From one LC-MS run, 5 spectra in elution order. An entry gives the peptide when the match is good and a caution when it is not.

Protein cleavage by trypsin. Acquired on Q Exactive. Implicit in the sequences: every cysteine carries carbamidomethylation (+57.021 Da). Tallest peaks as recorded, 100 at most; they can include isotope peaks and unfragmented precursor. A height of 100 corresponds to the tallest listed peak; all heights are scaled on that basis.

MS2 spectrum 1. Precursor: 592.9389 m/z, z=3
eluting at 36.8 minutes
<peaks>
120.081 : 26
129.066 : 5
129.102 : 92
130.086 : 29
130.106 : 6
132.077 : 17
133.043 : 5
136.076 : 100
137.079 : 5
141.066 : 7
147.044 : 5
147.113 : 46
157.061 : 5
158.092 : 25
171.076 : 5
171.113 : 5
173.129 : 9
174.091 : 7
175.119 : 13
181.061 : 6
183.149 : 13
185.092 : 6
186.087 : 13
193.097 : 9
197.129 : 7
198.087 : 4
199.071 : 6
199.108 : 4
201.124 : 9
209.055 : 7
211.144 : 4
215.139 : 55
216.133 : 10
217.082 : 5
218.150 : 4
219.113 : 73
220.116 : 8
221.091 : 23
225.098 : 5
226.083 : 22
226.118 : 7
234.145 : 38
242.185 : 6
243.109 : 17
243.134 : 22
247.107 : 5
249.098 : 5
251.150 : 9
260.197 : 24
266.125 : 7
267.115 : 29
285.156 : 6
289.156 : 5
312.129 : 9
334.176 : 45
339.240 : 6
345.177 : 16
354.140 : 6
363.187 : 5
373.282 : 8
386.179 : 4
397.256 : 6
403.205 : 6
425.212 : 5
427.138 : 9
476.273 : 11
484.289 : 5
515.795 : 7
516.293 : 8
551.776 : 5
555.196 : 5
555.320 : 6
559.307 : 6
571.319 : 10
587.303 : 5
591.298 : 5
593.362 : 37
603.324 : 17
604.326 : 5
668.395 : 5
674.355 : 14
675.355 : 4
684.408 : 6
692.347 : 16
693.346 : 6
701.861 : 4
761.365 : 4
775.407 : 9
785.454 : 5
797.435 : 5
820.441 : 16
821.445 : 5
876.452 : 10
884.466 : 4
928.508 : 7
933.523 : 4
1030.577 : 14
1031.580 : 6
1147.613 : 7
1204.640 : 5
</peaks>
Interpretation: YMCEHQE[+14.0157]TISSHLK
Confidence: 70%
What each peak is: 136.076 [imm(Y)], 129.102 [y1-H2O], 147.113 [y1], 130.086 [y1-NH3], 267.115 [a2], 260.197 [y2], 571.319 [y5], 312.129 [int(SSH)], 427.138 [int(CEH)], 928.508 [y8], 130.106 [y1-H2O M+1], 684.408 [y6], 397.256 [y3], 242.185 [y2-H2O], 425.212 [int(ISSH)], 555.196 [int(CEHQ)], 785.454 [y7], 133.043 [imm(C(cam))], 137.079 [imm(Y) M+1], 484.289 [y4]

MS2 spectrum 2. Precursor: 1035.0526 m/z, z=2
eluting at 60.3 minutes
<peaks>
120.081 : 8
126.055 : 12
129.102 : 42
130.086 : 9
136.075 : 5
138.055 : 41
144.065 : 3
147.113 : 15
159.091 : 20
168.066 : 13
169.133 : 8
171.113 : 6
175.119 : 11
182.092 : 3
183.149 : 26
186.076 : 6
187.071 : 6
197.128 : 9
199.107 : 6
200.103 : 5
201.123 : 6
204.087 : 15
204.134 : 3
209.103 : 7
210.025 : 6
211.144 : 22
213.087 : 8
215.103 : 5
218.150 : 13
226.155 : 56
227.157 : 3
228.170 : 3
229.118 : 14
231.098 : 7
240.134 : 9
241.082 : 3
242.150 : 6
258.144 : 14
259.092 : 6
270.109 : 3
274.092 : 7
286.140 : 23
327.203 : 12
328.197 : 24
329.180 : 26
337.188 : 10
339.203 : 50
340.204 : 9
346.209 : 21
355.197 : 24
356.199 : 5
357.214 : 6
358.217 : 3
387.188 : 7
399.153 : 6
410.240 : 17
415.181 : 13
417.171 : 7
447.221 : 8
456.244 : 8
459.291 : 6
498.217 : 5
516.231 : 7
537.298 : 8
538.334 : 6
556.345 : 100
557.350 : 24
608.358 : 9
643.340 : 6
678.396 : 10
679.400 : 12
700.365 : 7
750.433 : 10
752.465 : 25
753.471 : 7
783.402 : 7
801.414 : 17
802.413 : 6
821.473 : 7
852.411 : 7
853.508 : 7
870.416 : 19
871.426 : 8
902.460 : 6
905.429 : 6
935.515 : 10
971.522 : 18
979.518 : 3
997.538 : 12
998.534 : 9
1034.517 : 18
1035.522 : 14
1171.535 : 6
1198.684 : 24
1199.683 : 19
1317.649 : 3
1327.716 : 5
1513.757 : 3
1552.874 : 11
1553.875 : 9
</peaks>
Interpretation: ADVETPKEPTFTPVPIQAK isolated at M+1
Confidence: 99%
What each peak is: 556.345 [y5], 339.203 [int(PIQ)], 129.102 [y1-H2O], 329.180 [y3-NH3], 752.465 [y7], 355.197 [int(PKE)], 328.197 [y3-H2O], 1198.684 [y11], 557.350 [y5 M+1], 286.140 [b3], 346.209 [y3], 870.416 [b8], 1199.683 [y11 M+1], 410.240 [int(PIQA)], 147.113 [y1], 258.144 [a3], 218.150 [y2], 415.181 [b4], 327.203 [int(TPK)], 1552.874 [y14], 337.188 [int(PKE-H2O)], 340.204 [int(PIQ) M+1], 1553.875 [y14 M+1], 130.086 [y1-NH3], 456.244 [int(ETPK)], 120.081 [imm(F)], 871.426 [b8 M+1], 447.221 [int(PTFT)], 700.365 [int(PKEPTF)], 516.231 [b5], 853.508 [y8], 753.471 [y7 M+1], 852.411 [b8-H2O], 387.188 [a4], 643.340 [int(PTFTPV)], 201.123 [y2-NH3], 459.291 [y4], 187.071 [b2], 1327.716 [y12], 498.217 [b5-H2O], 356.199 [int(PKE) M+1]

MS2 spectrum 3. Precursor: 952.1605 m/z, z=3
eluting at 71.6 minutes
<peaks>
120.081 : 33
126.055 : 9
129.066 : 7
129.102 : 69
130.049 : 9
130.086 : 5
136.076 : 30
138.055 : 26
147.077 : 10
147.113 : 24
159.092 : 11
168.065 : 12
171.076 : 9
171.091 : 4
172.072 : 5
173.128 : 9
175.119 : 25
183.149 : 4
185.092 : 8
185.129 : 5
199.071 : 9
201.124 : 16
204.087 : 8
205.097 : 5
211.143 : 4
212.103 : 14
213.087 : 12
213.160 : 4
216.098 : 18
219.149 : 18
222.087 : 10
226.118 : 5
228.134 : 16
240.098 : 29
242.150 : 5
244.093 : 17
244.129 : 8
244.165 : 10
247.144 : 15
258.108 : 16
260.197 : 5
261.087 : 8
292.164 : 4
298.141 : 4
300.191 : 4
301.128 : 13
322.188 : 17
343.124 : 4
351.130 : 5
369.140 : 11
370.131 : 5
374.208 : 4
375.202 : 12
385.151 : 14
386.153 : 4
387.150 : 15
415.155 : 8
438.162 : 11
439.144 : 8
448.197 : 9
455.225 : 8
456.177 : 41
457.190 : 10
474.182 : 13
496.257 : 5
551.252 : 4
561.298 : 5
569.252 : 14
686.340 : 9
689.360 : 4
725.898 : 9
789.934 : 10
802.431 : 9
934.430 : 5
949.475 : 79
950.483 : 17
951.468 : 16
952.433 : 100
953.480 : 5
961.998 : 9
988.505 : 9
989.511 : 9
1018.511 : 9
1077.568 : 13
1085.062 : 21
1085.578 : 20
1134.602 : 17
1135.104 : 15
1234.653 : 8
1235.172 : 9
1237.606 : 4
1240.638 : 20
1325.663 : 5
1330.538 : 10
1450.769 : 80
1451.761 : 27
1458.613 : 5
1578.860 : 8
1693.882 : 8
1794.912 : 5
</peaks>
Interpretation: [+42.0106]-NTESIVFVQTDKPIYKPSQSVEFR
Confidence: 90%
What each peak is: 1450.769 [y12], 949.475 [y8], 456.177 [b4-H2O], 120.081 [imm(F)], 136.076 [imm(Y)], 240.098 [b2-H2O], 1451.761 [y12 M+1], 175.119 [y1], 1085.062 [y18++], 1240.638 [y10], 219.149 [int(VF-CO)], 216.098 [int(SQ)], 1134.602 [y19++], 322.188 [y2], 950.483 [y8 M+1], 201.124 [int(SI)], 258.108 [b2], 228.134 [int(VQ)], 247.144 [int(VF)], 387.150 [b3], 1135.104 [y19++ M+1], 569.252 [b5-H2O], 1077.568 [y9], 474.182 [b4], 375.202 [int(FVQ)], 369.140 [b3-H2O], 789.934 [y13++], 173.128 [int(SI-CO)], 725.898 [y12++], 686.340 [b6], 961.998 [y16++], 1578.860 [y13], 1693.882 [y14], 244.129 [int(DK)], 1234.653 [y21++], 185.092 [int(PS)], 129.066 [a1], 226.118 [y3++], 1794.912 [y15], 292.164 [int(YK)], 374.208 [int(PIY)], 183.149 [int(PI-CO)], 213.160 [int(IV)], 300.191 [int(SIV)], 211.143 [int(PI)]

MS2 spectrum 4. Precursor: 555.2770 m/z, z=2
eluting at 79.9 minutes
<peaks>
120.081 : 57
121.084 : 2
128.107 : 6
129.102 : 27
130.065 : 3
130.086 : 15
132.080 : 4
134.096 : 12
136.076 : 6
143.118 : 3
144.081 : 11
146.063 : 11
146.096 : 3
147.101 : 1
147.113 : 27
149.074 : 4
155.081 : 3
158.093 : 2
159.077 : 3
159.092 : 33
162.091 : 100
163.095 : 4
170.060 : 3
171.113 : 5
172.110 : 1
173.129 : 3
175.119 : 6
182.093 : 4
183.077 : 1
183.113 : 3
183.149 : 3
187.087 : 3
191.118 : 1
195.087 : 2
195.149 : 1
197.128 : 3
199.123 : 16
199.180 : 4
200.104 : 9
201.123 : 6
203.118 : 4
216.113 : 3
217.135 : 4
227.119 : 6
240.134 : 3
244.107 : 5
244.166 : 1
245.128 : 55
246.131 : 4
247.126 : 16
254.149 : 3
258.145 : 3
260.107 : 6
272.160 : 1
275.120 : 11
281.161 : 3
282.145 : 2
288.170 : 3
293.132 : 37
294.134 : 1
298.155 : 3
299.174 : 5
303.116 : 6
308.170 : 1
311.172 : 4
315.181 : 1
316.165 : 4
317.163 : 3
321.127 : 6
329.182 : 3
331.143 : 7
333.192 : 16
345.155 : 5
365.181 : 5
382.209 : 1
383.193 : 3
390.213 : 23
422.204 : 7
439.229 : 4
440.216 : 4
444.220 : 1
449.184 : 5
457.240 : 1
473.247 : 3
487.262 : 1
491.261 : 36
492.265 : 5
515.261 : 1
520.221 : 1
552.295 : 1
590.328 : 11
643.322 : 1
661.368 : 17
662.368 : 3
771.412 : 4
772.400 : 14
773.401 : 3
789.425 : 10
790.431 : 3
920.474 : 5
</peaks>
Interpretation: [+42.0106]-FMQAVTGWK
Confidence: 90%
What each peak is: 162.091 [a1], 120.081 [imm(F)], 293.132 [a2], 491.261 [y4], 159.092 [imm(W)], 147.113 [y1], 129.102 [y1-H2O], 390.213 [y3], 661.368 [y6], 333.192 [y2], 130.086 [y1-NH3], 772.400 [y7-NH3], 590.328 [y5], 789.425 [y7], 200.104 [int(QA)], 331.143 [int(MQA)], 321.127 [b2], 303.116 [b2-H2O], 260.107 [int(MQ)], 201.123 [int(VT)], 244.107 [int(GW)], 920.474 [y8], 492.265 [y4 M+1], 299.174 [int(QAV)], 345.155 [int(TGW)], 449.184 [b3], 171.113 [int(AV)], 771.412 [y7-H2O], 163.095 [a1 M+1], 316.165 [y2-NH3], 773.401 [y7-NH3 M+1], 143.118 [int(AV-CO)], 254.149 [int(AVT-H2O)], 473.247 [y4-H2O], 662.368 [y6 M+1], 258.145 [int(VTG)], 216.113 [int(GW-CO)], 173.129 [int(VT-CO)], 329.182 [int(AVTG)], 159.077 [int(TG)], 790.431 [y7 M+1], 183.113 [int(VT-H2O)], 240.134 [int(VTG-H2O)], 121.084 [imm(F) M+1], 315.181 [y2-H2O], 520.221 [b4], 294.134 [a2 M+1], 444.220 [int(VTGW)], 272.160 [int(AVT)]

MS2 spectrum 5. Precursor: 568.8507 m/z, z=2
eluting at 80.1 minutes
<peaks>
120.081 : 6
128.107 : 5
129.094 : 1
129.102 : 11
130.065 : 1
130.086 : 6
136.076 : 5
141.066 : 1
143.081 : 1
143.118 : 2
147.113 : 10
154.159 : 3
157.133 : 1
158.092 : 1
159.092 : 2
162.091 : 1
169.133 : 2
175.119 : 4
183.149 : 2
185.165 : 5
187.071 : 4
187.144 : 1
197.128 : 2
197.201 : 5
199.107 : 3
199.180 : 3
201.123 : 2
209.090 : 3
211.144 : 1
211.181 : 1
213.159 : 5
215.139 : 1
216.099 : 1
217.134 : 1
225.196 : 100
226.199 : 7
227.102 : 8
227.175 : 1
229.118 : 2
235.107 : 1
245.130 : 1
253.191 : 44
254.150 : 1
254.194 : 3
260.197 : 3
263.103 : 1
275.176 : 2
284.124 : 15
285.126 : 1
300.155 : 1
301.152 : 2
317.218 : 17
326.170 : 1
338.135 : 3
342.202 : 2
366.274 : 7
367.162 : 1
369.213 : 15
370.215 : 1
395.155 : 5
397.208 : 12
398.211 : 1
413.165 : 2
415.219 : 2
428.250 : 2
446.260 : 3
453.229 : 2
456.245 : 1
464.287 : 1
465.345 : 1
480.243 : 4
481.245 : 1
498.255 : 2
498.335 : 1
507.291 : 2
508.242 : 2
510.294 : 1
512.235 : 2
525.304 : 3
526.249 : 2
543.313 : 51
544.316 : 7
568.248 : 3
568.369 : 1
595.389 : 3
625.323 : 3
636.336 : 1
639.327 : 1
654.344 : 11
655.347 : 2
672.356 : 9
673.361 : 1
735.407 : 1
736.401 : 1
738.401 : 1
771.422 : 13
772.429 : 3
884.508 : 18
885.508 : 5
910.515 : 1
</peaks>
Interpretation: [+26.0157]-LLLVEPEGIK
Confidence: 85%
What each peak is: 225.196 [a2], 543.313 [y5], 253.191 [b2], 884.508 [y8], 317.218 [y3], 284.124 [int(PEG)], 771.422 [y7], 397.208 [int(PEGI)], 654.344 [y6-H2O], 129.102 [y1-H2O], 147.113 [y1], 672.356 [y6], 227.102 [int(EP)], 366.274 [b3], 544.316 [y5 M+1], 226.199 [a2 M+1], 130.086 [y1-NH3], 185.165 [int(LV-CO)], 885.508 [y8 M+1], 213.159 [int(LV)], 187.071 [int(EG)], 772.429 [y7 M+1], 209.090 [int(EP-H2O)], 446.260 [y4], 199.107 [int(EP-CO)], 254.194 [b2 M+1], 199.180 [int(LL-CO)], 260.197 [y2], 525.304 [y5-H2O], 201.123 [int(VE-CO)], 655.347 [y6-H2O M+1], 229.118 [int(VE)], 413.165 [int(EPEG)], 428.250 [y4-H2O], 342.202 [int(LVE)], 227.175 [int(LL)], 673.361 [y6 M+1], 465.345 [b4], 285.126 [int(PEG) M+1], 300.155 [int(EGI)], 326.170 [int(VEP)], 398.211 [int(PEGI) M+1]